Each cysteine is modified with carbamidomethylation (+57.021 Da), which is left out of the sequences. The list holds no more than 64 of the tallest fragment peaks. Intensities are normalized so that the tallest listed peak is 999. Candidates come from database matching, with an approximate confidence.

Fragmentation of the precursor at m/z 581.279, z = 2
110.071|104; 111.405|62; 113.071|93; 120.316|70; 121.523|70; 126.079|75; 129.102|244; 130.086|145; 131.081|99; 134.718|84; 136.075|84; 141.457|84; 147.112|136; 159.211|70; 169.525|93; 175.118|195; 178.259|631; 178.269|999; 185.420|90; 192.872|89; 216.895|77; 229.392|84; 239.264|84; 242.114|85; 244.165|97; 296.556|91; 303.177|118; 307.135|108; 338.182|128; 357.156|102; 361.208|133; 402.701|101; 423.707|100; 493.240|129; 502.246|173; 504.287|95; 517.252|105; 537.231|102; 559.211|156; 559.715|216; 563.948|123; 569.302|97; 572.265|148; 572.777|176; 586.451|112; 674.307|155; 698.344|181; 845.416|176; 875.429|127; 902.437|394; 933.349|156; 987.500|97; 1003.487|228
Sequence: GTTGFEAHVDK, very strong, 99%
Chemical formula: C50H76N14O18 | Theoretical neutral mass: 1160.5462 Da | Matched intensity: 31% | Bond coverage: 7 of 10 | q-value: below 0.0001 | Order not fixed by the main ion series: G1-T2, A7-H8, V9-D10
Assignments:
  147.11 y1 +K
  361.21 y3 +VD
  569.30 y5 +AH
  698.34 y6 +E
  845.42 y7 +F
  902.44 y8 +G
  1003.49 y9 +T
  502.25 y9²⁺
  129.10 y1-H2O
  130.09 y1-NH3
  493.24 y9-H2O²⁺
  242.11 b3-H2O
  131.08 a2
  572.27 precursor-H2O²⁺
  110.07 immonium H

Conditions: Baboons were injected in the striatum with small or large alpha-synuclein proteopathic seeds purified from Parkinson's disease brains to study prion-like spreading in primates. Proteomics of the putamen (local) and entorhinal cortex (distant) was performed to assess temporal and spatial responses to seed injection. Sample conditions: organism: Papio (baboon). The proteins were cleaved with trypsin. MS/MS on Orbitrap Fusion Lumos, fragmentation by HCD.